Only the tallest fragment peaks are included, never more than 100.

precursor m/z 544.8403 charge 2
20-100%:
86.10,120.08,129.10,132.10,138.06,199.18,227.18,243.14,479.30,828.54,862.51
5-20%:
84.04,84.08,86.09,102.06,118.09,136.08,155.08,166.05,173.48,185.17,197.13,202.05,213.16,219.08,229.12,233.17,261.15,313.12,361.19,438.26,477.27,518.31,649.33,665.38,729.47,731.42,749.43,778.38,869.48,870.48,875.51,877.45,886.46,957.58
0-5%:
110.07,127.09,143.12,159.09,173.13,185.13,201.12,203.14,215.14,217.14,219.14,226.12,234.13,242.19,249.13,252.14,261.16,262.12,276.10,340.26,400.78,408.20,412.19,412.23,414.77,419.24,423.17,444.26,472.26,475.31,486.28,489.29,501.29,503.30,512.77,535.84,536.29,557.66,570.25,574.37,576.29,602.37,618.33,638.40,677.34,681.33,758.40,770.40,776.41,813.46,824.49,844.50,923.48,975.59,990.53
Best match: ILLKNFVEL
Probability correct: 0.99
Modified residues: none
Chemical formula: C53H89N11O13
Error: +1.8 ppm
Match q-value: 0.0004
Species: Homo sapiens
Observed mass: 1087.666 Da
Stretches of unproven order: K4-F6
Annotation: 84.04 is immonium E-H2O | 84.08 is immonium K-NH3 | 86.10 is immonium L/I | 102.06 is immonium E | 120.08 is immonium F | 132.10 is y1 | 199.18 is a2 | 201.12 is int. VE-CO | 227.18 is b2 | 229.12 is int. VE | 234.13 is int. NF-CO | 242.19 is int. LK | 243.14 is y2-H2O | 261.15 is y2 | 262.12 is int. NF | 340.26 is b3 | 361.19 is int. NFV | 414.77 is b7^2 | 479.30 is b8^2 | 489.29 is int. KNFV | 503.30 is int. LKNF | 535.84 is precursor-H2O^2 | 729.47 is b6 | 731.42 is y6-H2O | 749.43 is y6 | 828.54 is b7 | 844.50 is y7-H2O | 862.51 is y7 | 957.58 is b8 | 975.59 is y8

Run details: Source species: Homo sapiens. Experimental condition: run type: fraction series; strain: SK-N-MC expressing HLA-A*02:01; material: cells; health: Ewing sarcoma; treatment: interferon gamma; dose: 100 IU/mL; time: 24 h; extract: HLA class I peptides (bb7.2 immunoprecipitation); fraction: 4. Take into account that no protease digestion was applied to these peptides. Recorded with HCD fragmentation (instrument: Orbitrap Fusion).